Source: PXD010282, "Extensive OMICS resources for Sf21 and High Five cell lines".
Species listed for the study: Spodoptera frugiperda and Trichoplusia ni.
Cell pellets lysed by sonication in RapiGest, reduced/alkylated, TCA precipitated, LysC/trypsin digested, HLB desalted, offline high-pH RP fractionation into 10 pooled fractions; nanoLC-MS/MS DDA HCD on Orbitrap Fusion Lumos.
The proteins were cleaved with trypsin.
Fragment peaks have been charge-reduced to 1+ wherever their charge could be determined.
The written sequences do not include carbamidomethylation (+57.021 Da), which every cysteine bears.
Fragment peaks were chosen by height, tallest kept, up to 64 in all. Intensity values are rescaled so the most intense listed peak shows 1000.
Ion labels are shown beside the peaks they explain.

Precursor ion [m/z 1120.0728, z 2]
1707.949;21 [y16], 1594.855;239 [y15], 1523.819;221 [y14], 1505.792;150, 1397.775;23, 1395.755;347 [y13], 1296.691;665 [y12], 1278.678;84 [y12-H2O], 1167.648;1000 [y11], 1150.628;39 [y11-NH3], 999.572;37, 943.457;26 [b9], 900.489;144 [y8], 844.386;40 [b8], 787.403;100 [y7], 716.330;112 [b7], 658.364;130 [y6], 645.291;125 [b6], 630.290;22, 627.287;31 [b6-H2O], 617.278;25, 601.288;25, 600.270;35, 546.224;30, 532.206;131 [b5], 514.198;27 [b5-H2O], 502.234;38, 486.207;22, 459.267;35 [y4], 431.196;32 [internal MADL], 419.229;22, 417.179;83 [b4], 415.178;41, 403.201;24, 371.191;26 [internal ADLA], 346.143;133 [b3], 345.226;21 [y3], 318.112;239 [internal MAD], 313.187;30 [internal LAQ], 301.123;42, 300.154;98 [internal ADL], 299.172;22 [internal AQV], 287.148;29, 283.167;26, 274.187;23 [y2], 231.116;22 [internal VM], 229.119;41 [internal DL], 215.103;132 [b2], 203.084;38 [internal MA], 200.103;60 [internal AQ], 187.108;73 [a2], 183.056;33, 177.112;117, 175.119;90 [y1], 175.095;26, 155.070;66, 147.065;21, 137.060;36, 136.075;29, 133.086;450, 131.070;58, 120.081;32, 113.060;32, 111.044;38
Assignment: DVMADLAQVEPAVIEAQNAVR
ID confidence: 99%
Mass error: -0.2 ppm
Intensity explained: 75%
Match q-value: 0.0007
Observed mass: 2238.131 Da
Order not fixed by the main ion series: D1-V2, P11-V13, A16-Q17